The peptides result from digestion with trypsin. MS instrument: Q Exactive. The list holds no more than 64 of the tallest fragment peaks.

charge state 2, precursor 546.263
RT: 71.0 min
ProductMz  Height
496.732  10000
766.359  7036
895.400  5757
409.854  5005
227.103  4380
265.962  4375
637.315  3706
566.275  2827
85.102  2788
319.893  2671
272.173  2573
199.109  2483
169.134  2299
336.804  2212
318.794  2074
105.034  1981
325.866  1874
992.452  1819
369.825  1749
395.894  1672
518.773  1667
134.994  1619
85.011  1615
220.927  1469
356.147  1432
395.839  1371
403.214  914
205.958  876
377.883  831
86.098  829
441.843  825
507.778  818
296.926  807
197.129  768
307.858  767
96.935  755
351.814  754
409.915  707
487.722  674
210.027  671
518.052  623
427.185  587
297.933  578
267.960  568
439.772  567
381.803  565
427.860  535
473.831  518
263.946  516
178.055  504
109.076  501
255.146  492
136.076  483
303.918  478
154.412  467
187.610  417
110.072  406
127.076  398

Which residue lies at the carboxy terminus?
Residue: arginine (R).

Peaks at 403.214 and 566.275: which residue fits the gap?
gap=163.061; residue=tyrosine (Y); residue mass=163.063

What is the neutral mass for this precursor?
1090.511 Da = 2 × (m/z − 1.00728).

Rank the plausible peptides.
VPEEAYMPR
Certainty: 99%
Alternative assignments: none

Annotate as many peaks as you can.
Imm-Y: 136.076
a2: 169.134
b2: 197.129
y2-17: 255.146
y2: 272.173
int. PEE: 356.147
y3: 403.214
int. PEEA: 427.185
y8-18^2: 487.722
y8^2: 496.732
y4: 566.275
y5: 637.315
y6: 766.359
y7: 895.400
y8: 992.452

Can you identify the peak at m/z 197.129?
Peak m/z 197.129 -> b2: the first 2 residues (VP), charge 1+.

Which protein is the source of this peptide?
Uncharacterized protein (Tc00.1047053509747.10, Q4DD82, Trypanosoma cruzi), residues 129 to 137; it is shared, with other genes numbering 1.

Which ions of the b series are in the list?
b2.

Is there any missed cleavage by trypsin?
There are none.